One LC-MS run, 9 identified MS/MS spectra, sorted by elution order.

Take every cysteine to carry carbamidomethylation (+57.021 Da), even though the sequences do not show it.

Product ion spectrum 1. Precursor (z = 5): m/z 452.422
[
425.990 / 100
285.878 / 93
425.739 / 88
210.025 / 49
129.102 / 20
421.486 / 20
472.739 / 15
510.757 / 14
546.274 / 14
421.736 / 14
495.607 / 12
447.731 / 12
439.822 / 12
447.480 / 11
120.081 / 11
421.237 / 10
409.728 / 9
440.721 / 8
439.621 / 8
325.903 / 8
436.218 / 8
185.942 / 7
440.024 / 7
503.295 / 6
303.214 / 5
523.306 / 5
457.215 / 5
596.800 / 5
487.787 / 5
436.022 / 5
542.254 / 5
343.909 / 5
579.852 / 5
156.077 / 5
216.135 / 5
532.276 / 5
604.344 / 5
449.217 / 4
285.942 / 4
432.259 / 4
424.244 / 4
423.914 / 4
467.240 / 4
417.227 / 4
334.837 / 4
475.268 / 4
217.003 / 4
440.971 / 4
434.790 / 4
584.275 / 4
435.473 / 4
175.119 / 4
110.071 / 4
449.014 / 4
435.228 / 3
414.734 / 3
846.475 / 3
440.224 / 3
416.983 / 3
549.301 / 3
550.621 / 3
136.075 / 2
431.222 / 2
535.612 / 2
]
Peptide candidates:
1. GRGGEPRAYFM(ox)SDTREEKR, 90%
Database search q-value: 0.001
Source protein: Secretogranin-1 (CHGB, P05060)
Assignments: y1+ +R (175.12); y2+ +K (303.21); y3+ +E (432.26); y6++ +TRE (409.73); y7++ +D (467.24); y8++ +S (510.76); y9++ +M(ox) (584.28); b5+ (457.22); b9++ (472.74); b10++ +F (546.27); b4-NH3++ (156.08); prec-CH4SO^5 (439.62); prec-NH3^5 (449.01); F immonium (120.08); Y immonium (136.08); prec-CH4SO^5 M+1 (439.82); prec-CH4SO^5 M+2 (440.02); prec-CH4SO^5 M+3 (440.22); prec-NH3^5 M+1 (449.22)

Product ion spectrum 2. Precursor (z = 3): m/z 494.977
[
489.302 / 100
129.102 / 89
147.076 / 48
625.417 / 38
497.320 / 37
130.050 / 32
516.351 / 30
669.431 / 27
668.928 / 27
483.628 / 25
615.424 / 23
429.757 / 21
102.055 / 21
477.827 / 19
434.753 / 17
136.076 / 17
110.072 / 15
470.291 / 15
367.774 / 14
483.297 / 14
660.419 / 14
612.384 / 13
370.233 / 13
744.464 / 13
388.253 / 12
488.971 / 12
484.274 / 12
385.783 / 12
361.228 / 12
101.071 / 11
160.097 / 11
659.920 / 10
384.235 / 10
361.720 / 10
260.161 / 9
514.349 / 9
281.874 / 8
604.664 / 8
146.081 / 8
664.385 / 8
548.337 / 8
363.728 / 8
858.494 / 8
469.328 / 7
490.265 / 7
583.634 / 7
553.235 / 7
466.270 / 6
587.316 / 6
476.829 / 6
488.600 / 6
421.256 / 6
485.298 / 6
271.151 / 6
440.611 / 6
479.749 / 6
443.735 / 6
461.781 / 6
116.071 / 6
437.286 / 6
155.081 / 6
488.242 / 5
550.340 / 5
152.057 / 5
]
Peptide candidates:
1. NRIIKNEVKKLQ, 99%
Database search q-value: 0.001
Source protein: Large ribosomal subunit protein eL14 (RPL14, P50914)
Assignments: y1+ +Q (147.08); y2+ +L (260.16); y3+ +K (388.25); y4+ +K (516.35); y5+ +V (615.42); y6+ +E (744.46); y7+ +N (858.49); y7++ (429.76); y9++ +IK (550.34); b2+ +NR (271.15); b3+ +I (384.24); b4+ +I (497.32); b5+ +K (625.42); b6++ +N (370.23); b7++ +E (434.75); b9++ +VK (548.34); b10++ +K (612.38); b11++ +L (668.93); y1-NH3+ (130.05); y6-H2O++ (363.73); y8-NH3++ (485.30); b6-H2O++ (361.23); b6-NH3++ (361.72); b11-H2O++ (659.92); b11-NH3++ (660.42); a4+ (469.33); prec-H2O+++ (488.97); prec-NH3+++ (489.30); Q immonium (101.07); E immonium (102.06); b11++ M+1 (669.43)

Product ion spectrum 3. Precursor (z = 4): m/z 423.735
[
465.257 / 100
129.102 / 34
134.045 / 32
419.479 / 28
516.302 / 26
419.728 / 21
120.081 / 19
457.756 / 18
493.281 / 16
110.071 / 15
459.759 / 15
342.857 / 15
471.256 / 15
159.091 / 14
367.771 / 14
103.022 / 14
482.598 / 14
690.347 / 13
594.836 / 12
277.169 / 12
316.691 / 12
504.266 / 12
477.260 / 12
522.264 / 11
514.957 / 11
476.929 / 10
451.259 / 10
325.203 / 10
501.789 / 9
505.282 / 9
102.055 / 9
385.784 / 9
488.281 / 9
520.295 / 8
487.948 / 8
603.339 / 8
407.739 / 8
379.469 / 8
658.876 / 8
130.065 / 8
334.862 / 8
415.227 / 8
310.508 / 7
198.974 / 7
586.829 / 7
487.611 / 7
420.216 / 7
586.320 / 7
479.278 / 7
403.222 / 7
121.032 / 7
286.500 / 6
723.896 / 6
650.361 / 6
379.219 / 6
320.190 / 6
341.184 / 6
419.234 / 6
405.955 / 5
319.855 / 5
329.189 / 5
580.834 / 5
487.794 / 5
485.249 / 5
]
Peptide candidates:
1. KARRHPQGAWKELD, 90%
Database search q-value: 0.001
Source protein: Secretogranin-1 (CHGB, P05060)
Assignments: y1+ +D (134.05); y4+ +KEL (504.27); y5+ +W (690.35); y9++ (522.26); b5++ (325.20); b9++ (501.79); b9+++ (334.86); b10++ +W (594.84); b11++ +K (658.88); b12+++ +E (482.60); b13+++ +L (520.30); b5-NH3++ (316.69); b8-NH3++ (457.76); b9-NH3++ (493.28); b10-NH3++ (586.32); b11-NH3++ (650.36); prec-H2O++++ (419.23); prec-NH3++++ (419.48); E immonium (102.06); H immonium (110.07); W immonium (159.09); prec-NH3++++ M+1 (419.73)

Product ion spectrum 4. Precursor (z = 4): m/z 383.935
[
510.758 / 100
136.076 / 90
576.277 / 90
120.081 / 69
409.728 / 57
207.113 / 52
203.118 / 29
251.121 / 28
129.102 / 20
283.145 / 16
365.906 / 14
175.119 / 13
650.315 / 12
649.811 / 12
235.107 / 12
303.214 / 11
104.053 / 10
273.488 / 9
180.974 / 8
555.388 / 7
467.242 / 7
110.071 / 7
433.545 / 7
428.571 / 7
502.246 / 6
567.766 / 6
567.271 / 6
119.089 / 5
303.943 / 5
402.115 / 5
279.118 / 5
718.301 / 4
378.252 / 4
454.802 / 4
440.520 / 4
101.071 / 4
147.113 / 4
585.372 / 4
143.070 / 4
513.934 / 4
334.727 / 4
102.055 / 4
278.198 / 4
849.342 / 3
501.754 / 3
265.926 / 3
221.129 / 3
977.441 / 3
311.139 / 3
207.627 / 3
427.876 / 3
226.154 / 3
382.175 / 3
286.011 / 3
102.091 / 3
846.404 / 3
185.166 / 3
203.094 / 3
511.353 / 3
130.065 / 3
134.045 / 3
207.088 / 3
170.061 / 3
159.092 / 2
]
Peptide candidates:
1. AYFMSDTREEKR, 99%
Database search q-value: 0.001
Source protein: Secretogranin-1 (CHGB, P05060)
Assignments: y1+ +R (175.12); y2+ +K (303.21); y6++ (409.73); y6+++ (273.49); y7++ +D (467.24); y8++ +S (510.76); y9++ +M (576.28); y10++ +F (649.81); y10+++ (433.55); b2+ +AY (235.11); b3+ +F (382.18); y3-H2O++ (207.63); y8-H2O++ (501.75); y8-NH3++ (502.25); y9-H2O++ (567.27); y9-NH3++ (567.77); a2+ (207.11); internal-FM-CO (251.12); internal-FM (279.12); internal-YF-CO (283.15); internal-YF (311.14); E immonium (102.06); M immonium (104.05); F immonium (120.08); Y immonium (136.08); y10++ M+1 (650.32)

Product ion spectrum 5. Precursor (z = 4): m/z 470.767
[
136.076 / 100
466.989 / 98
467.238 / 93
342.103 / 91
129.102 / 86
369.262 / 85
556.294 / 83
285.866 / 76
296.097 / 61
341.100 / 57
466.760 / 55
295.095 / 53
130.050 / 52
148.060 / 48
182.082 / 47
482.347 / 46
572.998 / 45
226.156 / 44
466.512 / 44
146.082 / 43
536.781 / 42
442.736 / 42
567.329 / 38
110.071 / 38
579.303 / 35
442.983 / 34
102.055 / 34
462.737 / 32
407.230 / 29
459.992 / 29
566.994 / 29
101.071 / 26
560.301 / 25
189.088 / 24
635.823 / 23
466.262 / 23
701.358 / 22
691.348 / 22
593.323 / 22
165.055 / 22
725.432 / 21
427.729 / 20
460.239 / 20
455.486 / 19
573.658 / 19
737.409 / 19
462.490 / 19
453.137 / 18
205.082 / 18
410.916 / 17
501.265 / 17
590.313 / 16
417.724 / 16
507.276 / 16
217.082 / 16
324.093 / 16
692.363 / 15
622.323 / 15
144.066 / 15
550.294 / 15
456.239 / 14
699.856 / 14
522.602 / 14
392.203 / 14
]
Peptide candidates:
1. RLVIQDKNKYNTPKY, 99%
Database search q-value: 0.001
Source protein: Large ribosomal subunit protein uL18 (RPL5, P46777)
Assignments: y1+ +Y (182.08); y3+ +PK (407.23); y5+ +NT (622.32); y10++ (635.82); y11++ +Q (699.86); b3+ +RLV (369.26); b4+ +I (482.35); b6+ +QD (725.43); b12++ (737.41); b14+++ +PK (566.99); y11-NH3++ (691.35); prec-H2O++++ (466.26); prec-NH3++++ (466.51); Q immonium (101.07); Y immonium (136.08); prec-NH3++++ M+1 (466.76); b14+++ M+1 (567.33)

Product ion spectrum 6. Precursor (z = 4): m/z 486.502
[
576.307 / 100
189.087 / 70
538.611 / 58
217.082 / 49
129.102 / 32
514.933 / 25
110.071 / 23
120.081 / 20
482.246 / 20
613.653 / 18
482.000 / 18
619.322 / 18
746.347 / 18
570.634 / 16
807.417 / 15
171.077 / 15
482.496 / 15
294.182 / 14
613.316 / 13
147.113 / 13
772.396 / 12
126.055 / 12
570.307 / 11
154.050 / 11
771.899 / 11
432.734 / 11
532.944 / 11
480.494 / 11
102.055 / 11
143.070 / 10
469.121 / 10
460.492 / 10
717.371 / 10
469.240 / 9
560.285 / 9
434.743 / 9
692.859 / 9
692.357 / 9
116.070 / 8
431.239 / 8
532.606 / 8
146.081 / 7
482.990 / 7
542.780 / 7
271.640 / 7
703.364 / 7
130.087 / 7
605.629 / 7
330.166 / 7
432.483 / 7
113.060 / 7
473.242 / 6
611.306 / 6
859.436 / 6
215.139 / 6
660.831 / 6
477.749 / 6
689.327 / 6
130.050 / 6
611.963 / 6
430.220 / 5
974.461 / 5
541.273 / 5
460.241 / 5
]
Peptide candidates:
1. SEIAHRFKDLGEEHFK, 99%
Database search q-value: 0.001
Source protein: Albumin (ALB, P02769)
Assignments: y1+ +K (147.11); y2+ +F (294.18); y3+ +H (431.24); y4+ +E (560.29); y5+ +E (689.33); y6+ +G (746.35); y7+ +L (859.44); y7++ (430.22); y8+ +D (974.46); y11++ +RFK (703.36); y12++ +H (771.90); y12+++ (514.93); y13++ +A (807.42); y13+++ (538.61); y14+++ +I (576.31); y14++++ (432.48); y15+++ +E (619.32); b2+ +SE (217.08); b3+ +I (330.17); b9++ (542.78); b12++ +LGE (692.36); y1-H2O+ (129.10); y1-NH3+ (130.09); y4-H2O++ (271.64); a2+ (189.09); prec-H2O++++ (482.00); prec-NH3++++ (482.25); E immonium (102.06); H immonium (110.07); F immonium (120.08); y14++++ M+1 (432.73); prec-NH3++++ M+1 (482.50); b12++ M+1 (692.86); y12++ M+1 (772.40)

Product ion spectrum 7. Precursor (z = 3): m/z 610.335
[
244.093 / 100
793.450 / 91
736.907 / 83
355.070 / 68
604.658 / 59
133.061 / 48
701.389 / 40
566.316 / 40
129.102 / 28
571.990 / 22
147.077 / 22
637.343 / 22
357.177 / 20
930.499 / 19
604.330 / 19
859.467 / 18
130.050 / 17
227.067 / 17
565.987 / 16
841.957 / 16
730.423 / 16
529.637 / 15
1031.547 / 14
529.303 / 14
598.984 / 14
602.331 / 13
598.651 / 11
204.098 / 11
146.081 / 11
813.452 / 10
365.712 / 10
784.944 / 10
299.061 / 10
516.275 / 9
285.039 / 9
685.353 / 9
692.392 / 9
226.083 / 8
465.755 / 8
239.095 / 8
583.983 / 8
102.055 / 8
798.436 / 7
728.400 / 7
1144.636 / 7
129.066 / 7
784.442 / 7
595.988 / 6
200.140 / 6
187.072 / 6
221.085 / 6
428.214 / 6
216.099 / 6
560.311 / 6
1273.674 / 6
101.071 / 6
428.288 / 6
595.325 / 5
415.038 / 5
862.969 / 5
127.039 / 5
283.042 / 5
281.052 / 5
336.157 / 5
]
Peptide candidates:
1. DQLAKELTAEKRLEGQ, 99%
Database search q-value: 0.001
Source protein: Chromogranin-A (CHGA, P10645)
Assignments: y1+ +Q (147.08); y2+ +G (204.10); y5+ +RLE (602.33); y6+ +K (730.42); y6++ (365.71); y7+ +E (859.47); y8+ +A (930.50); y8++ (465.76); y9+ +T (1031.55); y9++ (516.28); y10+ +L (1144.64); y11+ +E (1273.67); y11++ (637.34); y12++ +K (701.39); y13++ +A (736.91); y14++ +L (793.45); y14+++ (529.30); y15+++ +Q (571.99); b2+ +DQ (244.09); b3+ +L (357.18); b4+ +A (428.21); b6+ +KE (685.35); b7+ +L (798.44); b12++ (692.39); b14++ +LE (813.45); b15++ +G (841.96); y1-H2O+ (129.07); y1-NH3+ (130.05); y2-NH3+ (187.07); y13-NH3++ (728.40); y14-H2O++ (784.44); y14-NH3++ (784.94); b2-H2O+ (226.08); b2-NH3+ (227.07); a2+ (216.10); prec-H2O+++ (604.33); prec-NH3+++ (604.66); internal-AK (200.14); Q immonium (101.07); E immonium (102.06); y14+++ M+1 (529.64)

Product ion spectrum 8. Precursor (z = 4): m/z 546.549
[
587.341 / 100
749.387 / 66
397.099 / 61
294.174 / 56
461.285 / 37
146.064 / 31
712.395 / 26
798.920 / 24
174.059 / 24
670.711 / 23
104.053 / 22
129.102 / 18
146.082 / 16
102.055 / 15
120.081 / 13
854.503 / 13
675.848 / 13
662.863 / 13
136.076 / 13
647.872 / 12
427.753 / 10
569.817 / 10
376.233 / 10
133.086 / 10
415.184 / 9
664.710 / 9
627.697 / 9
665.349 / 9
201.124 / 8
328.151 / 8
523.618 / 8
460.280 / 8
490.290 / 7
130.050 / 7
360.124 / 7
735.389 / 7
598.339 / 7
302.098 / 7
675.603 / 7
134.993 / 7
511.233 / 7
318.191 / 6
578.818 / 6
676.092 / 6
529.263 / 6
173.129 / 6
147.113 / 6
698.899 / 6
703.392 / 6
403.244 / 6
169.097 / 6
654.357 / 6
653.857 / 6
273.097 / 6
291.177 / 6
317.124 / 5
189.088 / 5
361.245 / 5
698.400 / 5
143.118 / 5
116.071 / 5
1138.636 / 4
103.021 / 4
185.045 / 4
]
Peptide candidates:
1. (ac)-MEGVEEKKKEVPAVPETLK, 99%
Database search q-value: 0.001
Source protein: Large ribosomal subunit protein uL30 (RPL7, P18124)
Assignments: y1+ +K (147.11); y3+ +TL (361.25); y4+ +E (490.29); y5+ +P (587.34); y5++ (294.17); y8+ +PAV (854.50); y8++ (427.75); y17+++ (627.70); y18+++ +E (670.71); b1+ +(ac)-M (174.06); b3+ +EG (360.12); b13++ (749.39); b14++ +V (798.92); y1-H2O+ (129.10); a1+ (146.06); internal-PA (169.10); internal-PET (328.15); internal-EGVE (415.18); E immonium (102.06); M immonium (104.05)

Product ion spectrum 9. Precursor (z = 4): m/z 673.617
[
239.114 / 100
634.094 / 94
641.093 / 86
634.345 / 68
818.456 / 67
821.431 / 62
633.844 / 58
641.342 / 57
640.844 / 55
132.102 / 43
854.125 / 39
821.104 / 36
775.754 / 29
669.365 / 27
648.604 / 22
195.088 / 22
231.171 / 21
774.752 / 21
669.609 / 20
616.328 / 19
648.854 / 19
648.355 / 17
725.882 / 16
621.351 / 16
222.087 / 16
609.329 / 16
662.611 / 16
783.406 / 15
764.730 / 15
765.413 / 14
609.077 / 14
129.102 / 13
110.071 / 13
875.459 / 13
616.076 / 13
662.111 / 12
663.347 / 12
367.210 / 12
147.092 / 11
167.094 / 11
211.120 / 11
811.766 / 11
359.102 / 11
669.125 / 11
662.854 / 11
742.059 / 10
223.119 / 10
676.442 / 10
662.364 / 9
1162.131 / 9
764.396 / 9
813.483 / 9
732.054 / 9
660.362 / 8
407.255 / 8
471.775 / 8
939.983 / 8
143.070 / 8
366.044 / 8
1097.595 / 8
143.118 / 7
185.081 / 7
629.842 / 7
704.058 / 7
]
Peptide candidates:
1. THKSEIAHRFKDLGEEHFKGLVL, 90%
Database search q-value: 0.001
Source protein: Albumin (ALB, P02769)
Assignments: y1+ +L (132.10); y2+ +V (231.17); y6+ (676.44); y7++ +H (407.26); y8++ +E (471.78); y11++ +LGE (621.35); y20+++ (775.75); y21+++ +K (818.46); y22++++ +H (648.36); b2+ +TH (239.11); b3+ +K (367.21); b12++ (725.88); b15++ +LGE (875.46); b16++ +E (939.98); b19+++ +HFK (764.40); b20+++ +G (783.41); b21+++ +L (821.10); b22+++ +V (854.13); a2+ (211.12); prec-H2O++++ (669.13); prec-NH3++++ (669.37); H immonium (110.07); y22++++ M+1 (648.60); y22++++ M+2 (648.85); b19+++ M+1 (764.73); b21+++ M+1 (821.43)

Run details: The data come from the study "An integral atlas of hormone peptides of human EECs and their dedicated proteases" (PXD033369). Sampled organism(s): Homo sapiens. Lysates: urea lysis, methanol/chloroform peptide extraction; supernatants acidified. Reduction/alkylation, Oasis HLB SPE. Nano-LC C18 (Poroshell 50 cm), 95 min gradient, Orbitrap Exploris 480 DDA, stepped HCD. Sample details: genotype: CPE knockout. No protease digestion was performed before the peptides were measured. The instrument in this experiment was Orbitrap Exploris 480.